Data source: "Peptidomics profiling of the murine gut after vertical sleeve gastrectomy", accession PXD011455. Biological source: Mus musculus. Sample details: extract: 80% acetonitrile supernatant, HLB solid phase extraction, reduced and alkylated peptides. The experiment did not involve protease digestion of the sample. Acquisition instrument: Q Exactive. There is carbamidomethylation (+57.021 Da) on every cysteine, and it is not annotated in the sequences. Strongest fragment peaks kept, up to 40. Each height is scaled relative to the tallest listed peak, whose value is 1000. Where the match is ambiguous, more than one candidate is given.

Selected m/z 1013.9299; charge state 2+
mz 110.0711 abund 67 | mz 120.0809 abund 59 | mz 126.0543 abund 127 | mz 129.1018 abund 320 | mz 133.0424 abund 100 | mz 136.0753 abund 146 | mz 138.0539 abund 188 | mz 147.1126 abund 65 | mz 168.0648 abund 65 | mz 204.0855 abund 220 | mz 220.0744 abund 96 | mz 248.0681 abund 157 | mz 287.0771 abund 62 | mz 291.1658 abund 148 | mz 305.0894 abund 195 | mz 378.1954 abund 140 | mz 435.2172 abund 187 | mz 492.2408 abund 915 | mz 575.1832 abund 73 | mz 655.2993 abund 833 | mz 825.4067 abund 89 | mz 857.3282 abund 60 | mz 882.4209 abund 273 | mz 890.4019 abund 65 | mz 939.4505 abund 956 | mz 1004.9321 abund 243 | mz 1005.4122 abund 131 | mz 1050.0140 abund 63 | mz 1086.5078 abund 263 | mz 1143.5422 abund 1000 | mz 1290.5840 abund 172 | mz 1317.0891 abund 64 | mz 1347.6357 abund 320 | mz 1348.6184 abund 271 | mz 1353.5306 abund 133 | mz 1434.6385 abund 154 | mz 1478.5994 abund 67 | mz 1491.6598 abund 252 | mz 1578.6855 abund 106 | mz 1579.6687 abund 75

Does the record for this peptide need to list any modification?
No, there is none to report.

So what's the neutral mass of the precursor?
Result 2025.845 Da; calc: (m/z − 1.00728) × 2.

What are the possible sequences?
{"CSGSGSGSGFGFGGGIYGGSGSK": "99%"}

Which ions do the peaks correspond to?
y13 1143.5422
y11 939.4505
y6 492.2408
y7 655.2993
y15 1347.6357
y1-H2O 129.1018
y10 882.4209
y12 1086.5078
y17 1491.6598
p-H2O++ 1004.9321
b3 305.0894
y5 435.2172
y14 1290.5840
b2 248.0681
y16 1434.6385
y3 291.1658
Imm-Y 136.0753
y4 378.1954
p-NH3++ 1005.4122
y18 1578.6855
a1 133.0424
a2 220.0744
y9 825.4067
b7-H2O 575.1832
y1 147.1126
y21++ 890.4019
b3-H2O 287.0771
Imm-F 120.0809

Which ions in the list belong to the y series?
y1, y3, y4, y5, y6, y7, y9, y10, y11, y12, y13, y14, y15, y16, y17, y18 and y21.

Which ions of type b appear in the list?
b2 and b3.

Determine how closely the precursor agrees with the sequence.
Taking 1013.9316 as the calculated m/z, the error equals -1.7 ppm.

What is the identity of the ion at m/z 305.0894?
m/z 305.0894 is labelled b3, which refers to the first 3 residues (CSG), charge 1+.